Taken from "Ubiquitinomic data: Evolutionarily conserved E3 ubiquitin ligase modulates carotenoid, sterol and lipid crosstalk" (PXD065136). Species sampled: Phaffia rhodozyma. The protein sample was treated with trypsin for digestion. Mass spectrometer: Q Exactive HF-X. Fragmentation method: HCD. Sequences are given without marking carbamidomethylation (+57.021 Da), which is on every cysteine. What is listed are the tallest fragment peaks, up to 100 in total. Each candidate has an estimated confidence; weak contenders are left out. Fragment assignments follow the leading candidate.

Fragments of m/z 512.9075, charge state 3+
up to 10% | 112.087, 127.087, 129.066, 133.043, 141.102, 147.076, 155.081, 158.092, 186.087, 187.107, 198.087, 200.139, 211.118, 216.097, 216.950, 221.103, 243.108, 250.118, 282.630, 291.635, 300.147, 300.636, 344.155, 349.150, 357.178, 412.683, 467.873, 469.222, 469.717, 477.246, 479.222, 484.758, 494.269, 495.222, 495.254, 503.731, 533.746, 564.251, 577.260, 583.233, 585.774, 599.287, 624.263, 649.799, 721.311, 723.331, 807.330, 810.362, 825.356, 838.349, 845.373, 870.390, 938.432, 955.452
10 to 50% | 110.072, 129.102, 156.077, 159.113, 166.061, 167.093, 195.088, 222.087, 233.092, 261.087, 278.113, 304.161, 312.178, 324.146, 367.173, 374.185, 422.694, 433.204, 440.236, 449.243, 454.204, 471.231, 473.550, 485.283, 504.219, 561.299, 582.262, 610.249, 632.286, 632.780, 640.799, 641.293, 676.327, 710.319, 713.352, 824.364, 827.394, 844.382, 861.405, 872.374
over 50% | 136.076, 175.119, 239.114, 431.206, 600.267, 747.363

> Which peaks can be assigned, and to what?
immonium H: 110.072
immonium R-NH3: 112.087
immonium C(cam): 133.043
y(1)-NH3: 158.092
y(1): 175.119
a(2): 211.118
b(2)-H2O: 221.103
b(2): 239.114
b(5)-H2O++: 282.630
b(5)++: 291.635
y(4)++: 300.636
y(2): 312.178
int(QSQ): 344.155
y(5)++: 357.178
b(3): 367.173
b(7)++: 412.683
y(3): 440.236
b(4): 454.204
y(7)-NH3++: 469.717
y(11)+++: 479.222
y(8)-NH3++: 533.746
b(5)-H2O: 564.251
y(9)-NH3++: 577.260
b(5): 582.262
y(9)++: 585.774
y(4): 600.267
y(10)-H2O++: 640.799
y(10)-NH3++: 641.293
y(10)++: 649.799
b(6): 710.319
y(5): 713.352
b(7)-NH3: 807.330
y(6)-NH3: 810.362
b(7): 824.364
y(6): 827.394
y(7)-NH3: 938.432
y(7): 955.452

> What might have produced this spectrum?
1. THQSQQNLCQHR (99%)